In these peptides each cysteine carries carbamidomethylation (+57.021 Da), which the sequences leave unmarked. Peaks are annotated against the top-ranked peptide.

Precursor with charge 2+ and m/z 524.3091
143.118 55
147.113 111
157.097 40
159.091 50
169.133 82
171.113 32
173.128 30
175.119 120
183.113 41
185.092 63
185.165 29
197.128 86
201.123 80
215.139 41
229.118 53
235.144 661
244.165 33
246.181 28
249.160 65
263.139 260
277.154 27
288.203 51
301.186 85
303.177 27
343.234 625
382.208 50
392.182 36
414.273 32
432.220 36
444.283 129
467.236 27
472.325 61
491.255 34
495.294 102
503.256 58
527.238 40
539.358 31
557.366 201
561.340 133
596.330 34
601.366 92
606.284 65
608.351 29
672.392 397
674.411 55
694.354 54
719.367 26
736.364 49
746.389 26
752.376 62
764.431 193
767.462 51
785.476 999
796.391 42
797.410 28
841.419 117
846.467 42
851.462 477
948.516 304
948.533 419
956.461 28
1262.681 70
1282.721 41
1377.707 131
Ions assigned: 147.113 is y1+ +K; 246.181 is y2+ +V; 343.234 is y3+ +P; 444.283 is y4+ +T; 557.366 is y5+ +L; 672.392 is y6+ +D; 785.476 is y7+ +L; 948.533 is y8+ +Y; 263.139 is b2+ +VY; 491.255 is b4+ +LD; 539.358 is y5-H2O+; 767.462 is y7-H2O+; 235.144 is a2+; 169.133 is int PV-CO; 197.128 is int PV; 201.123 is int LD-CO; 215.139 is int LT; 229.118 is int LD; 249.160 is int YL-CO; 277.154 is int YL; 392.182 is int YLD
Match: VYLDLTPVK (confidence 0.99)
Modified residues: none
Calculated mass: 1046.6012 Da
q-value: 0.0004
From protein: Actin filament-associated protein 1-like 2 (AFAP1L2, Q8N4X5)
Species: Homo sapiens
Measured neutral mass: 1046.604 Da
Stretches of unproven order: none

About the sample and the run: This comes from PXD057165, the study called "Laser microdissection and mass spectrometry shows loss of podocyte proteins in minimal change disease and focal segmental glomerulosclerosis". Taxonomy: Homo sapiens. Observational proteomic study comparing podocyte proteins in laser-microdissected glomeruli from kidney biopsies of adults with minimal change disease and primary focal segmental glomerulosclerosis against membranous nephropathy (proteinuric control) and time-zero kidney transplant biopsies (nonproteinuric control). Each case was processed and analysed separately by label-free LC-MS/MS. Conditions of this sample: material: kidney glomeruli (laser-microdissected, FFPE biopsy); clinical group: membranous nephropathy. The digestion used trypsin. The peptides were measured on Q Exactive.